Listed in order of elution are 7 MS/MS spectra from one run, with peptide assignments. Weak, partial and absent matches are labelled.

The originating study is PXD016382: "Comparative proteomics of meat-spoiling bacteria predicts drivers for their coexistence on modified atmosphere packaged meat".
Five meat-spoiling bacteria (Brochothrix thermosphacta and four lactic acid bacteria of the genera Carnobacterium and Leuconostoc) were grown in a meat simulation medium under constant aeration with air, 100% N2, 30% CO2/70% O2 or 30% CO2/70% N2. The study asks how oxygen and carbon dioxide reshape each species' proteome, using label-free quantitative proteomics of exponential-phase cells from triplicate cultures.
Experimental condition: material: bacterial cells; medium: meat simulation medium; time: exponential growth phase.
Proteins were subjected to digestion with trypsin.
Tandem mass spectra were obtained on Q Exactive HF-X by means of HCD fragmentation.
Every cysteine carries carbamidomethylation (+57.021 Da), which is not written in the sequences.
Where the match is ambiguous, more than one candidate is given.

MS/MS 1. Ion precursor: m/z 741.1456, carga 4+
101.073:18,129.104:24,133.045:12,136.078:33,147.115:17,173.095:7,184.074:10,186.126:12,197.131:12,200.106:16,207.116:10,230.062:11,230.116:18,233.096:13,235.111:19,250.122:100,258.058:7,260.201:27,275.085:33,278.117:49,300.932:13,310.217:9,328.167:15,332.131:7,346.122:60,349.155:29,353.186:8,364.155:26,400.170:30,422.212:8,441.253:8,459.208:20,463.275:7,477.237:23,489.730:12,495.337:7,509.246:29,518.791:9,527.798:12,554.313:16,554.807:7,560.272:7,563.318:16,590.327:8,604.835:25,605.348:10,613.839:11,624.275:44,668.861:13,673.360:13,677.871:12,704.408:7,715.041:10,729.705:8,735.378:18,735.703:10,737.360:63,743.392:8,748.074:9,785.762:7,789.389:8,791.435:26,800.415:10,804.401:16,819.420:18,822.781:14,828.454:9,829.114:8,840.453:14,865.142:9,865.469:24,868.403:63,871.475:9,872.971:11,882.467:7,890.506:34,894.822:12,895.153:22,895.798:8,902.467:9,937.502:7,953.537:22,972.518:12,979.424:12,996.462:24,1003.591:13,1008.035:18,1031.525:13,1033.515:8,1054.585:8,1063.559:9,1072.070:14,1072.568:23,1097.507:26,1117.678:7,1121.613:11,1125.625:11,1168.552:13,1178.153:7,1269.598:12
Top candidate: NYAQQLVQAAQAGKTDKIEIDNNADLK isolated at M+2
Probability: 98%
Annotation:
- 147.115: y1
- 260.201: y2
- 789.389: y7
- 902.467: y8
- 1031.525: y9
- 872.971: y16^2
- 972.518: y18^2
- 1008.035: y19^2
- 1072.070: y20^2
- 715.041: y20^3
- 1121.613: y21^2
- 748.074: y21^3
- 1178.153: y22^2
- 785.762: y22^3
- 828.454: y23^3
- 894.822: y25^3
- 278.117: b2
- 349.155: b3
- 129.104: y1-H2O
- 800.415: y14-NH3^2
- 1063.559: y20-NH3^2
- 332.131: b3-NH3
- 459.208: b4-H2O
- 250.122: a2
- 328.167: internal AQQ
- 441.253: internal AQQL
- 101.073: Q immonium
- 136.078: Y immonium
- 895.153: y25^3+i
- 1072.568: y20^2+i

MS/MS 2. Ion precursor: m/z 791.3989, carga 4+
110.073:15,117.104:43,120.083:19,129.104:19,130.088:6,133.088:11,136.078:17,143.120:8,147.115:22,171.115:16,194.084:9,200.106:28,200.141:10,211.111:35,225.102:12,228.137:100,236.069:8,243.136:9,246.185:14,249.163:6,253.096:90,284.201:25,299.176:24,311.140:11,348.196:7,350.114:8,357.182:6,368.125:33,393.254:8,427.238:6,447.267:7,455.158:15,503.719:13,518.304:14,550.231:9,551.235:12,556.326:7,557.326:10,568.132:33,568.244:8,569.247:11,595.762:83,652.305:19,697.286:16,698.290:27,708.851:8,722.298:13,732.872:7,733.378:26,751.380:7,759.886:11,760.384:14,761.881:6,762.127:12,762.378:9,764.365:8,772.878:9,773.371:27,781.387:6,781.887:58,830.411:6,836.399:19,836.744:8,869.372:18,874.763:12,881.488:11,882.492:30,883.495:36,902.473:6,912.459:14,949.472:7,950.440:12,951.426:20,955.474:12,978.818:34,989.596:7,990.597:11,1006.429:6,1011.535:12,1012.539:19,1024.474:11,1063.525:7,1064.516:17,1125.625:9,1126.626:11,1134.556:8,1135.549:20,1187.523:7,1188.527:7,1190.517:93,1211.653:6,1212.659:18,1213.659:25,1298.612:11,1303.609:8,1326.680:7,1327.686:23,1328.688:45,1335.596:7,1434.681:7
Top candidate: VQAQLDQTTEKFNIEIIPSHFNGECSR isolated at M+1
Probability: 75%
Alternatives: VQAQLDQTTEKFN(deam)IEIIPSHFNGECSR [10%]
Deamidation and a 13C precursor both add about 1 Da.
Annotation (first sequence):
- 551.235: y4
- 722.298: y6
- 869.372: y7
- 1006.429: y8
- 503.719: y8^2
- 1190.517: y10
- 595.762: y10^2
- 1303.609: y11
- 652.305: y11^2
- 708.851: y12^2
- 773.371: y13^2
- 874.763: y22^3
- 912.459: y23^3
- 978.818: y25^3
- 228.137: b2
- 299.176: b3
- 427.238: b4
- 764.365: y13-H2O^2
- 211.111: b2-NH3
- 1211.653: b21-H2O^2
- 200.141: a2
- 357.182: internal QLD
- 110.073: H immonium
- 120.083: F immonium

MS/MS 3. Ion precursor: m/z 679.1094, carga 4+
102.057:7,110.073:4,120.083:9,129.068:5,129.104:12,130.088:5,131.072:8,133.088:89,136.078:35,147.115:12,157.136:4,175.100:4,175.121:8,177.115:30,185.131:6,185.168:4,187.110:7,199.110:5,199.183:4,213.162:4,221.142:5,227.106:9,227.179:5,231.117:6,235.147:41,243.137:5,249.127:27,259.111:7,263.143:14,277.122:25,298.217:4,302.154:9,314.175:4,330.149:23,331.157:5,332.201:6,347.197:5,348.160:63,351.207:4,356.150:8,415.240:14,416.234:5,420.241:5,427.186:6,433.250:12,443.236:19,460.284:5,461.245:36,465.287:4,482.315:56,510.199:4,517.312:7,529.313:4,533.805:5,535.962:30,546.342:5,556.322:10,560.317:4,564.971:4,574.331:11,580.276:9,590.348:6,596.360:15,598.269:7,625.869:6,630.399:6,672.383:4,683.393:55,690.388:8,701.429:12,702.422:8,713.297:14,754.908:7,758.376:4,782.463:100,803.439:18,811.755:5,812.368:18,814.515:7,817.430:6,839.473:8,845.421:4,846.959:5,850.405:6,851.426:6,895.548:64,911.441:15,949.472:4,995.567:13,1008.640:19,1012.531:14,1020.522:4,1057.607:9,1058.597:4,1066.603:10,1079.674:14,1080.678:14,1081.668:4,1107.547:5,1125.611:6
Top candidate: YVNSEKEVASPEEALAGVHEILAEK isolated at M+1
Probability: 99%
Annotation:
- 147.115: y1
- 347.197: y3
- 460.284: y4
- 839.473: y7
- 420.241: y7^2
- 995.567: y9
- 1066.603: y10
- 533.805: y10^2
- 590.348: y11^2
- 625.869: y12^2
- 690.388: y13^2
- 754.908: y14^2
- 803.439: y15^2
- 535.962: y15^3
- 846.959: y16^2
- 564.971: y16^3
- 817.430: y23^3
- 263.143: b2
- 850.405: b7
- 949.472: b8
- 1020.522: b9
- 1107.547: b10
- 129.104: y1-H2O
- 130.088: y1-NH3
- 235.147: a2
- 298.217: internal ILA
- 314.175: internal EAL
- 356.150: internal PEE
- 427.186: internal PEEA
- 102.057: E immonium
- 110.073: H immonium
- 136.078: Y immonium

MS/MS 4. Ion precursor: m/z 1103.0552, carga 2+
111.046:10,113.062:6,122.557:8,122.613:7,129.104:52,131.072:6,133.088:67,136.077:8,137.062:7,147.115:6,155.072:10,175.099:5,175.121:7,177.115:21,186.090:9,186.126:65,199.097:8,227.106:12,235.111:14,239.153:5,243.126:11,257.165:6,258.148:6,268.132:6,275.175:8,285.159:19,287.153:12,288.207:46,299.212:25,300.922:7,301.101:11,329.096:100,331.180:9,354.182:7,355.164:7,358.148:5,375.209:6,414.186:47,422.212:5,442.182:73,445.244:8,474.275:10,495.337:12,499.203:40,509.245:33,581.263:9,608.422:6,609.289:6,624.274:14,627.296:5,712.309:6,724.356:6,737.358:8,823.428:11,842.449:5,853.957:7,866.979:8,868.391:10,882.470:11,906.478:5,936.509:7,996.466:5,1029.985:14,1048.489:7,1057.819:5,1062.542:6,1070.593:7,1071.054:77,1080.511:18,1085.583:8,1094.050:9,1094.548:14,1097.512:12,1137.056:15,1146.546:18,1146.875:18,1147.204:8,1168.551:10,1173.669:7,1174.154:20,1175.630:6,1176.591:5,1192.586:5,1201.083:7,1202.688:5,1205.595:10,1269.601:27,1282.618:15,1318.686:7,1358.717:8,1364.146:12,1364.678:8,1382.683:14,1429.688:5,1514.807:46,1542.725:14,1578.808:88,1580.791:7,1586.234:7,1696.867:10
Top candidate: CN(-nh3)ALGKPVITATQMLDSM(ox)QK
Probability: 75%
Annotation:
- 147.115: y1
- 275.175: y2
- 422.212: y3
- 509.245: y4
- 624.274: y5
- 737.358: y6
- 996.466: y8
- 1097.512: y9
- 1168.551: y10
- 1269.601: y11
- 1382.683: y12
- 1578.808: y14
- 853.957: y15^2
- 882.470: y16^2
- 329.096: b3
- 442.182: b4
- 499.203: b5
- 627.296: b6
- 724.356: b7
- 823.428: b8
- 936.509: b9
- 1696.867: b16
- 129.104: y1-H2O
- 257.165: y2-H2O
- 258.148: y2-NH3
- 445.244: y4-CH4SO
- 1205.595: y11-CH4SO
- 1318.686: y12-CH4SO
- 1364.678: y12-H2O
- 1514.807: y14-CH4SO
- 609.289: b6-H2O
- 301.101: a3
- 414.186: a4
- 1071.054: parent-CH4SO^2
- 1094.050: parent-H2O^2
- 1094.548: parent-NH3^2
- 299.212: internal LGK

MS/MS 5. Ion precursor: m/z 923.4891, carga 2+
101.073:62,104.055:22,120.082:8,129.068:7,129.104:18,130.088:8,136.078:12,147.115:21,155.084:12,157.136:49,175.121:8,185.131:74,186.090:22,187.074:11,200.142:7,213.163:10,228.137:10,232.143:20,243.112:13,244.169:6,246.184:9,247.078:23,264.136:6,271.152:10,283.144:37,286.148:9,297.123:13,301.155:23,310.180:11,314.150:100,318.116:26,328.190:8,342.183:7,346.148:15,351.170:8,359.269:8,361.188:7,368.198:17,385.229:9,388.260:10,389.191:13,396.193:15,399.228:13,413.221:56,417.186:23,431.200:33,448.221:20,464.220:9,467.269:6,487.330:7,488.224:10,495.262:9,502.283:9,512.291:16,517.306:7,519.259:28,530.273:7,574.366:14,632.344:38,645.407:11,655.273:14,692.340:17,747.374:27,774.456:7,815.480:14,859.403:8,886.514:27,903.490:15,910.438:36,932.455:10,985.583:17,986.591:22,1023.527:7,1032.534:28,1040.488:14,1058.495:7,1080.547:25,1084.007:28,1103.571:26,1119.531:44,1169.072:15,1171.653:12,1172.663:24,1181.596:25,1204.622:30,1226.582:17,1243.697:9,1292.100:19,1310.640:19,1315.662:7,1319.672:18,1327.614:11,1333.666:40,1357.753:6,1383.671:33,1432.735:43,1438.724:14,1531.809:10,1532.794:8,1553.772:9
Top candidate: ANQVVETAEEEASQIVK isolated at M+1
Probability: 90%
Annotation:
- 147.115: y1
- 246.184: y2
- 359.269: y3
- 487.330: y4
- 574.366: y5
- 645.407: y6
- 903.490: y8
- 1032.534: y9
- 1103.571: y10
- 1204.622: y11
- 1333.666: y12
- 1432.735: y13
- 1531.809: y14
- 186.090: b2
- 314.150: b3
- 413.221: b4
- 512.291: b5
- 129.104: y1-H2O
- 130.088: y1-NH3
- 1315.662: y12-H2O
- 297.123: b3-NH3
- 396.193: b4-NH3
- 495.262: b5-NH3
- 310.180: internal VVE-H2O
- 328.190: internal VVE
- 342.183: internal NQV
- 101.073: Q immonium

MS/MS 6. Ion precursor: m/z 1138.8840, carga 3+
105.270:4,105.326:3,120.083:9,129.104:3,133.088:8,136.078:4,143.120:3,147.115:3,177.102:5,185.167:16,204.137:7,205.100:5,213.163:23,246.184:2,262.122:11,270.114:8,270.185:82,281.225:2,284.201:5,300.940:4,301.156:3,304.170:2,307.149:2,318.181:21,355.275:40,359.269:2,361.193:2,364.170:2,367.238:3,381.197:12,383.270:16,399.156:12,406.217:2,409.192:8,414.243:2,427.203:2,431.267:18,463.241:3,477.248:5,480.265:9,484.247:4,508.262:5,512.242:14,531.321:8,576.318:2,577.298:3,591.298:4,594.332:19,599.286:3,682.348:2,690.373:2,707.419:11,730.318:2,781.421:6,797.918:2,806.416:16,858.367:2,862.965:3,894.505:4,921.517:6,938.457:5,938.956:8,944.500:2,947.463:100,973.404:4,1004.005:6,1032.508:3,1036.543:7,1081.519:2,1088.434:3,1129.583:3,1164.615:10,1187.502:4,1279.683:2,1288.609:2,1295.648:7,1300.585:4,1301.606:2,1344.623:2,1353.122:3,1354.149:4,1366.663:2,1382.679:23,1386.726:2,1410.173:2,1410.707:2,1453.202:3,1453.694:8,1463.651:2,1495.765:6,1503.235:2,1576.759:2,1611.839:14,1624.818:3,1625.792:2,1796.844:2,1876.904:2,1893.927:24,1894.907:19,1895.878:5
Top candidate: GFGFVSIEDEDDDVYIPQGHTNFALDGDIVK isolated at M+2
Probability: 90%
Annotation:
- 147.115: y1
- 246.184: y2
- 359.269: y3
- 531.321: y5
- 1386.726: y13
- 1611.839: y15
- 806.416: y15^2
- 862.965: y16^2
- 944.500: y17^2
- 1288.609: y23^2
- 1353.122: y24^2
- 1453.202: y26^2
- 205.100: b2
- 262.122: b3
- 409.192: b4
- 508.262: b5
- 129.104: y1-H2O
- 480.265: y9-H2O^2
- 1344.623: y24-NH3^2
- 690.373: b7-H2O
- 177.102: a2
- 381.197: a4
- 120.083: F immonium
- 136.078: Y immonium
- 1453.694: y26^2+i

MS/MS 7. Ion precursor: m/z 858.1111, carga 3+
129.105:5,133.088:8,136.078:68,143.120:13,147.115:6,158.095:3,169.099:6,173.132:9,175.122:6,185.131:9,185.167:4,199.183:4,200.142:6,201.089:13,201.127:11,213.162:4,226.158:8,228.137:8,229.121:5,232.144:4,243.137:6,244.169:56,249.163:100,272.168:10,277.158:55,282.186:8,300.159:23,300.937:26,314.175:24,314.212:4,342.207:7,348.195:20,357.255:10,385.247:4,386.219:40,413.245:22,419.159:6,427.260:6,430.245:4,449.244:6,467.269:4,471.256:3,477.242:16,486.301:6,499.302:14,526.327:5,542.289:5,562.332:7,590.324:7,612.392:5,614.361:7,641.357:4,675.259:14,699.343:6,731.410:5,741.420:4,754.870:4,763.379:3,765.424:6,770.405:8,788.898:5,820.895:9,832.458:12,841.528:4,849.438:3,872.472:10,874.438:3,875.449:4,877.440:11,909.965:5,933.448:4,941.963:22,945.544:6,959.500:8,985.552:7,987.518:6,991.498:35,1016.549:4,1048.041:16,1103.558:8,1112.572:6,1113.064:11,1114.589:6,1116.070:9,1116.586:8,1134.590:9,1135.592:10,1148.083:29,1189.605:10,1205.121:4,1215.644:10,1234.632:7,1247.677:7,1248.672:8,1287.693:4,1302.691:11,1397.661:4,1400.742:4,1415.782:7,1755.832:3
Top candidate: YLAELVELDQYM(ox)MDKVQELPK isolated at M+1
Probability: 50%
Alternatives: YLAELVELDQYMM(ox)DKVQELPK isolated at M+1 [45%]
The doubt is over which residue is modified.
Annotation (first sequence):
- 147.115: y1
- 244.169: y2
- 357.255: y3
- 486.301: y4
- 614.361: y5
- 841.528: y7
- 1234.632: y10
- 763.379: y12^2
- 820.895: y13^2
- 877.440: y14^2
- 941.963: y15^2
- 991.498: y16^2
- 1048.041: y17^2
- 1112.572: y18^2
- 1148.083: y19^2
- 277.158: b2
- 348.195: b3
- 477.242: b4
- 590.324: b5
- 129.105: y1-H2O
- 226.158: y2-H2O
- 754.870: y12-NH3^2
- 788.898: y13-CH4SO^2
- 909.965: y15-CH4SO^2
- 933.448: y15-NH3^2
- 959.500: y16-CH4SO^2
- 1103.558: y18-H2O^2
- 249.163: a2
- 449.244: a4
- 562.332: a5
- 185.131: internal LA
- 185.167: internal LV-CO
- 200.142: internal VQ-CO
- 201.089: internal AE
- 201.127: internal VE-CO
- 213.162: internal LV
- 228.137: internal VQ
- 229.121: internal VE
- 243.137: internal EL
- 314.175: internal LAE
- 342.207: internal ELV
- 413.245: internal AELV
- 427.260: internal LAEL
- 136.078: Y immonium
- 1113.064: y18^2+i